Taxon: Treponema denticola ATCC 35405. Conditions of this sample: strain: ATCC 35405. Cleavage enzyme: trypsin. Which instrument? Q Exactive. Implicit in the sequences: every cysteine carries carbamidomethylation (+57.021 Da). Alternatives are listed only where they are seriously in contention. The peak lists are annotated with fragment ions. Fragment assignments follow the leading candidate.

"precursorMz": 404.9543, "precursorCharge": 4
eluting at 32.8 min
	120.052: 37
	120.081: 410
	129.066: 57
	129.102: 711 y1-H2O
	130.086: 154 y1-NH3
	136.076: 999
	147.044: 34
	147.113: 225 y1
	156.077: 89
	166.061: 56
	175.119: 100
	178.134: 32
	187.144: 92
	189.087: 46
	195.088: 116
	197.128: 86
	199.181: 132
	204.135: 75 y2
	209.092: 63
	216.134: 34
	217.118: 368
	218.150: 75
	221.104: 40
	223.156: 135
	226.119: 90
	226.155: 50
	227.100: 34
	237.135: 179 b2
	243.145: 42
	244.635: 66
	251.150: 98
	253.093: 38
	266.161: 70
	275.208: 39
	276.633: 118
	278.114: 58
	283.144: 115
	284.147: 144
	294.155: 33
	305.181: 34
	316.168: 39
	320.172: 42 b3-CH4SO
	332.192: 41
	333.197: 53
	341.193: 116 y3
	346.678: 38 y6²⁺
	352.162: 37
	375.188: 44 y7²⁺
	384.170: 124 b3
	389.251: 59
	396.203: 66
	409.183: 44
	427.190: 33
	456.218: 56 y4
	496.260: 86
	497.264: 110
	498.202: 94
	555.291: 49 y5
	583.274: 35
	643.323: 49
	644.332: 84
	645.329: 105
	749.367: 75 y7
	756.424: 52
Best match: VHM(ox)NVGTIGHVDHGK 99%
Precursor mass error: -0.5 ppm
Matched intensity: 27%
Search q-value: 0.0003
Taxon: Treponema denticola
Measured neutral mass: 1615.788 Da
Order taken from the database: V1-H2, N4-I8